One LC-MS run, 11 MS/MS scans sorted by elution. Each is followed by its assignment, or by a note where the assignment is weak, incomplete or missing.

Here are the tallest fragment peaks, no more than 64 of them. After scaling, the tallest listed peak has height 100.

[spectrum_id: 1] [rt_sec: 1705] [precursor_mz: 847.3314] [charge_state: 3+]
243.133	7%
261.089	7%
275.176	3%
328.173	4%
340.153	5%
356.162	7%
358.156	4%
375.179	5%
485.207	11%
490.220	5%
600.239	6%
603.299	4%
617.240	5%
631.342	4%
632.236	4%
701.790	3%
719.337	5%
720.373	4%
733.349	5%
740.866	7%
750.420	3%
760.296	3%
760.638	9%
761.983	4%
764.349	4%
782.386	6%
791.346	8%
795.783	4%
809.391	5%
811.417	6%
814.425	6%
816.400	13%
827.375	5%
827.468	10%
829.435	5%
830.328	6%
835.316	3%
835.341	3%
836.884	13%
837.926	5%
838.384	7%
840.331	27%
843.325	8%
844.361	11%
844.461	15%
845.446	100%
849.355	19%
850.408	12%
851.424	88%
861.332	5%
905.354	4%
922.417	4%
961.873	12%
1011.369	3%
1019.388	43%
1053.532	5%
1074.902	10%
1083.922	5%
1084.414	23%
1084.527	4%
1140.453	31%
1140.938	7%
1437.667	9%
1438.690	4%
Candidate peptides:
* EMLEDNEGEEEEEDEEGDEKR, fairly confident
Peak identities: 733.349 is y6, 840.331 is y14 2+, 961.873 is y16 2+, 1019.388 is y17 2+, 1140.453 is y19 2+, 760.638 is y19 3+, 261.089 is b2, 861.332 is b7, 1074.902 is y18-H2O 2+, 356.162 is b3-H2O, 485.207 is b4-H2O, 600.239 is b5-H2O, 843.325 is b7-H2O

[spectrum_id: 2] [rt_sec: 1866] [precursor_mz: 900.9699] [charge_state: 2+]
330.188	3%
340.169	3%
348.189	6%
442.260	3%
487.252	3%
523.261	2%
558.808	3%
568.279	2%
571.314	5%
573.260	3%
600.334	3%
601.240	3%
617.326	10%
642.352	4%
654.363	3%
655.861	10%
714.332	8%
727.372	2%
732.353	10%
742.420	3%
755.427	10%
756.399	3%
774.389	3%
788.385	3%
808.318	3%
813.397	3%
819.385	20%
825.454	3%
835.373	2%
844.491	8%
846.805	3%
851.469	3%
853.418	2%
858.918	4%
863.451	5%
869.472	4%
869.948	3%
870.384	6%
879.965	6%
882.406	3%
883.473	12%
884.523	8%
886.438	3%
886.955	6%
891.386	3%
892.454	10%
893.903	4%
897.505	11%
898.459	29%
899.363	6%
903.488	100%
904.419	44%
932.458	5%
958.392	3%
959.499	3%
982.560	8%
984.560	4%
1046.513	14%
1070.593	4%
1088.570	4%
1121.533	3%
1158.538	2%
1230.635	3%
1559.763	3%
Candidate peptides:
* LKAEEALNISPSAENSK, confident
Peak identities: 348.189 is y3, 732.353 is y7, 819.385 is y8, 932.458 is y9, 1046.513 is y10, 1230.635 is y12, 1559.763 is y15, 442.260 is b4, 571.314 is b5, 642.352 is b6, 755.427 is b7, 869.472 is b8, 982.560 is b9, 727.372 is b14 2+, 714.332 is y7-H2O, 851.469 is b8-H2O, 892.454 is p-NH3 2+

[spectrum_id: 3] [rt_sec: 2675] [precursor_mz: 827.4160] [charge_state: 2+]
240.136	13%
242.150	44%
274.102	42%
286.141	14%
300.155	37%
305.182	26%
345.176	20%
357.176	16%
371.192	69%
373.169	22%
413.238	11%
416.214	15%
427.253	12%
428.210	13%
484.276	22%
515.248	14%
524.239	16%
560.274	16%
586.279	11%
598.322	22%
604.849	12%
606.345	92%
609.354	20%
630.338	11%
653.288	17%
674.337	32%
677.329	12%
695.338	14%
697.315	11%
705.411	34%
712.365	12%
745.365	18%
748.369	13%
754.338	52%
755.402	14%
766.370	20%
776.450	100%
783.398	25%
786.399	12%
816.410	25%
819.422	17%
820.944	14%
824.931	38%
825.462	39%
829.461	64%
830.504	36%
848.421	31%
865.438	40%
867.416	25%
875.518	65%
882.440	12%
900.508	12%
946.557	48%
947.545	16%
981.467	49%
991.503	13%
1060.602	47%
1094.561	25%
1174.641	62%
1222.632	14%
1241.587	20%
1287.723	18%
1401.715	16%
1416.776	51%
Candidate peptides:
* GEILM[+15.9949]LNIGSM[+15.9949]STGAK, fairly confident
Peak identities: 697.315 is y7, 754.338 is y8, 867.416 is y9, 981.467 is y10, 1094.561 is y11, 1241.587 is y12, 300.155 is b3, 413.238 is b4, 560.274 is b5

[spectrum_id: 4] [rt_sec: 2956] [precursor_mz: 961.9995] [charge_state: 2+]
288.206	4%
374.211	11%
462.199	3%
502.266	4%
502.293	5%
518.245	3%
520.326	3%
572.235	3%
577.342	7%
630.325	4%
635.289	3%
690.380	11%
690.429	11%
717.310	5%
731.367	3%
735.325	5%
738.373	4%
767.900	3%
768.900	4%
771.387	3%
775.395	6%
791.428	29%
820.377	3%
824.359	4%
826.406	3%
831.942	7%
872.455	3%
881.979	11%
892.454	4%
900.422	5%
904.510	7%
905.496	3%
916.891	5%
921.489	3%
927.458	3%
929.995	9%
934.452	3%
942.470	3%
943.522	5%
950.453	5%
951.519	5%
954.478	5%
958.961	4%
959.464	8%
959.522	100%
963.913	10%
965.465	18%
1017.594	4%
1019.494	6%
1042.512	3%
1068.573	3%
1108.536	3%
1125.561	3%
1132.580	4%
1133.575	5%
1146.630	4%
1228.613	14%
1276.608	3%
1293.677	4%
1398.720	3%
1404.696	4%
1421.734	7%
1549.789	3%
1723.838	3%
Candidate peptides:
* M[+15.9949]ILQQM[+15.9949]ELITSTDVIR, confident
Peak identities: 288.206 is y2, 502.293 is y4, 690.380 is y6, 791.428 is y7, 904.510 is y8, 1017.594 is y9, 1146.630 is y10, 1293.677 is y11, 1421.734 is y12, 1549.789 is y13, 775.395 is y13 2+, 831.942 is y14 2+, 374.211 is b3, 502.266 is b4, 630.325 is b5, 1019.494 is b8, 1132.580 is b9, 1068.573 is b9-CH4SO, 1404.696 is b12-NH3, 929.995 is p-CH4SO 2+, 1133.575 is b9 isotope

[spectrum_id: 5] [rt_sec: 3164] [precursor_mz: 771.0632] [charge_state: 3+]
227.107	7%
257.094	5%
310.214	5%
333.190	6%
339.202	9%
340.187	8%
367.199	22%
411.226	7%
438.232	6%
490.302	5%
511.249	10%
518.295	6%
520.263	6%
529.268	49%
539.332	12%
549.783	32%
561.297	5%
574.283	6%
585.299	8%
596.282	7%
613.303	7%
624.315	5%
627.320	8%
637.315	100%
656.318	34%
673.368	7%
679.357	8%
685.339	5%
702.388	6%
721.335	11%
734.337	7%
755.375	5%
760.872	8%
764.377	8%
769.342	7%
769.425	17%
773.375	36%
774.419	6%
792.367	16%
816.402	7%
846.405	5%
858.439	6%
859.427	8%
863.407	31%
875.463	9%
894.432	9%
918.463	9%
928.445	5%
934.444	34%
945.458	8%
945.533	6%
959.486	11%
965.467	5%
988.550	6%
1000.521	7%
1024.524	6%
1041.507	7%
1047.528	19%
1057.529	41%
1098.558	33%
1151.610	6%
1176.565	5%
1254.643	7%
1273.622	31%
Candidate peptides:
* STATNVEIELPVPTDASNPTVR, fairly confident
Peak identities: 673.368 is y6, 859.427 is y8, 1057.529 is y10, 529.268 is y10 2+, 627.320 is y12 2+, 574.283 is b6, 816.402 is b8, 945.458 is b9, 1254.643 is b12, 520.263 is y10-H2O 2+, 1041.507 is b10-NH3

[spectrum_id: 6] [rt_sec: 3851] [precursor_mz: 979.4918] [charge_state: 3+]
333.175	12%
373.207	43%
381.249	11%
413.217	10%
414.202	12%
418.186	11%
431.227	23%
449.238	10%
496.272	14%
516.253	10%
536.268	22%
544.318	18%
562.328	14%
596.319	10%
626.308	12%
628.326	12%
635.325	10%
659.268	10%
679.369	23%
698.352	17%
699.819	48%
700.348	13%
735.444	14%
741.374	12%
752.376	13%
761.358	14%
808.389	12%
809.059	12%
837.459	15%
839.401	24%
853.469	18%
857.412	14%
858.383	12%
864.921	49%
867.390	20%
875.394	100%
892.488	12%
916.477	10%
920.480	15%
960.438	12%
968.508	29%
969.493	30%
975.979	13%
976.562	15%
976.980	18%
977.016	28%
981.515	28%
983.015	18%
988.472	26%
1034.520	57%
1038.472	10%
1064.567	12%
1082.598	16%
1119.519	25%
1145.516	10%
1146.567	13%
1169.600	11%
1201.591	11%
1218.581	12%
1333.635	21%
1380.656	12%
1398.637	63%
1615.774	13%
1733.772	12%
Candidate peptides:
* VIENANVIM[+15.9949]ATYEDPLLGDVQVYPEK, tentative
Peak identities: 373.207 is y3, 536.268 is y4, 1034.520 is y9, 679.369 is y12 2+, 853.469 is b8

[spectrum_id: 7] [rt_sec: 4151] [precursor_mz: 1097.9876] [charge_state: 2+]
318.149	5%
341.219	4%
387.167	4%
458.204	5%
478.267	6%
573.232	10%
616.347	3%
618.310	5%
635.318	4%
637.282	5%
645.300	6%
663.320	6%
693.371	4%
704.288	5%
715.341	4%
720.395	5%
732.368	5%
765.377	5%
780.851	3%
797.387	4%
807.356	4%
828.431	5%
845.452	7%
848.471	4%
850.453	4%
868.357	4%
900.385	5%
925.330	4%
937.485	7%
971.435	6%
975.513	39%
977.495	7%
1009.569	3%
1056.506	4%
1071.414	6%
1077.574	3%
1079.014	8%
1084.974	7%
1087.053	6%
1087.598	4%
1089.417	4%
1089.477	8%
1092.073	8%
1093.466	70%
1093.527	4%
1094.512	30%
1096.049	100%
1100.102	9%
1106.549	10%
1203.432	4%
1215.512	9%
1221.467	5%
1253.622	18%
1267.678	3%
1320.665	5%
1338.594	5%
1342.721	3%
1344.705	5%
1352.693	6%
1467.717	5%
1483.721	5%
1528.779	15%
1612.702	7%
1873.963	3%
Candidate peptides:
* M[+15.9949]SNYDTDVFMPIFDDIQK, fairly confident
Peak identities: 618.310 is y5, 765.377 is y6, 975.513 is y8, 1106.549 is y9, 1253.622 is y10, 1352.693 is y11, 1467.717 is y12, 1089.417 is b9, 925.330 is b8-NH3, 1071.414 is b9-H2O, 1203.432 is b10-NH3, 1089.477 is p-NH3 2+

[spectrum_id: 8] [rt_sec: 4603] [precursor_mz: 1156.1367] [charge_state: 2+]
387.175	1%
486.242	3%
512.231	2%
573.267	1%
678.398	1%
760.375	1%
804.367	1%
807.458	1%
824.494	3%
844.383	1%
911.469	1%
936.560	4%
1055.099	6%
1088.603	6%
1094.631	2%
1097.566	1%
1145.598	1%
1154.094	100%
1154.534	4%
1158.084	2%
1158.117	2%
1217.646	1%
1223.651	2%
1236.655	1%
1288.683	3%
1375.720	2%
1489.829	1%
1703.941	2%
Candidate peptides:
* MAPPLVTLLSAEPEIQYVALR, fairly confident
Peak identities: 1088.603 is y9, 1217.646 is y10, 1288.683 is y11, 1375.720 is y12, 1055.099 is y19 2+, 936.560 is b9, 1094.631 is b11, 1223.651 is b12

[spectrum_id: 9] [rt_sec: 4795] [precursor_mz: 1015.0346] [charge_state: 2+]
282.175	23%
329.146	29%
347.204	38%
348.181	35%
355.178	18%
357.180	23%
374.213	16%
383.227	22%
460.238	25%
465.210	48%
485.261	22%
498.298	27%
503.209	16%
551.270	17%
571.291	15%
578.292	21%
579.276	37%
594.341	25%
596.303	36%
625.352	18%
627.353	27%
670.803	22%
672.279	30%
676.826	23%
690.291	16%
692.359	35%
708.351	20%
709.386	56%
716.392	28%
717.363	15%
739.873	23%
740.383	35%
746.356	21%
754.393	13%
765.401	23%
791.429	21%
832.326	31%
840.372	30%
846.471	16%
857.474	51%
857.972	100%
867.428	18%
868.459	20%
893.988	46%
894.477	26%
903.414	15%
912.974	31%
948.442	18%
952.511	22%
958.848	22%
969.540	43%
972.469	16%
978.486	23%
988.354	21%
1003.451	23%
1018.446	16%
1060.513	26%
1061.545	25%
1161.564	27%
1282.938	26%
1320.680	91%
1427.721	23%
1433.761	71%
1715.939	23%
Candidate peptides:
* ENAPAIIFIDEVDAIATAR, fairly confident
Peak identities: 347.204 is y3, 1320.680 is y12, 1433.761 is y13, 857.972 is y16 2+, 596.303 is b6, 709.386 is b7, 969.540 is b9, 465.210 is b5-H2O, 578.292 is b6-H2O, 579.276 is b6-NH3, 692.359 is b7-NH3, 952.511 is b9-NH3

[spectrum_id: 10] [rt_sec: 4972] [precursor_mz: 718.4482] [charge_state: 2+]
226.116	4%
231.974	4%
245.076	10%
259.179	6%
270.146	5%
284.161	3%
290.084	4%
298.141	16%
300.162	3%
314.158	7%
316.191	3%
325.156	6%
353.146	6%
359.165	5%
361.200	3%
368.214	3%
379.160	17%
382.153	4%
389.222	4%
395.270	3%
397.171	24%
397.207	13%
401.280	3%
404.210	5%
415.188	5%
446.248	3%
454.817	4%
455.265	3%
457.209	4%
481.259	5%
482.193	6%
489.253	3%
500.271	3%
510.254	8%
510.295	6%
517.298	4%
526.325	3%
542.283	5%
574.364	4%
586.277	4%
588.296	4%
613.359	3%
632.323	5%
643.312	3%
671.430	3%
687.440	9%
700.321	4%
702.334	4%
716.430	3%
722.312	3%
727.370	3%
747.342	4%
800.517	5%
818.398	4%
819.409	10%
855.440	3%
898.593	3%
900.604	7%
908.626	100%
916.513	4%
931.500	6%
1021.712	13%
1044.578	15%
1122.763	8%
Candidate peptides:
* DPTTIPALLLLLR, fairly confident
Peak identities: 401.280 is y3, 908.626 is y8, 454.817 is y8 2+, 1021.712 is y9, 1122.763 is y10, 415.188 is b4, 397.171 is b4-H2O, 510.254 is b5-H2O, 510.295 is int(PTTIP)

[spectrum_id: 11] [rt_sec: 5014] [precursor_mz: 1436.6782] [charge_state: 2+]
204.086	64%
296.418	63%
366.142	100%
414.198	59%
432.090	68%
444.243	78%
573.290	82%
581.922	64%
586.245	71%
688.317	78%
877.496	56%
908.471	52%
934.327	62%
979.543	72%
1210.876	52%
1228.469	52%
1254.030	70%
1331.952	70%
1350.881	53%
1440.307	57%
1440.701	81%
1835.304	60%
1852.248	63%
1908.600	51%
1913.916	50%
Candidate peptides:
* YPNTYESIIATLC[+57.0215]ESLDTLDEPEAK, tentative
Peak identities: 444.243 is y4, 573.290 is y5, 688.317 is y6

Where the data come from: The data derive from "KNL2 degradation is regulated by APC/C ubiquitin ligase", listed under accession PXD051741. Species sampled: Arabidopsis thaliana. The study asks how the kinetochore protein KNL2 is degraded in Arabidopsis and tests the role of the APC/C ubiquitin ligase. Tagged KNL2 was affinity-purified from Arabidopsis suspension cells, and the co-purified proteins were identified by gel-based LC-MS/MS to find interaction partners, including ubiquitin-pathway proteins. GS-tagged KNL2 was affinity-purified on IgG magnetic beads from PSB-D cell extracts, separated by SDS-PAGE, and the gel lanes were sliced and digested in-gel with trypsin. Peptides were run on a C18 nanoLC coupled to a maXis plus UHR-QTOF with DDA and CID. The sample: extract: IgG bead affinity purification, in-gel tryptic digest. Proteolytic enzyme: trypsin. Instrument used: maXis.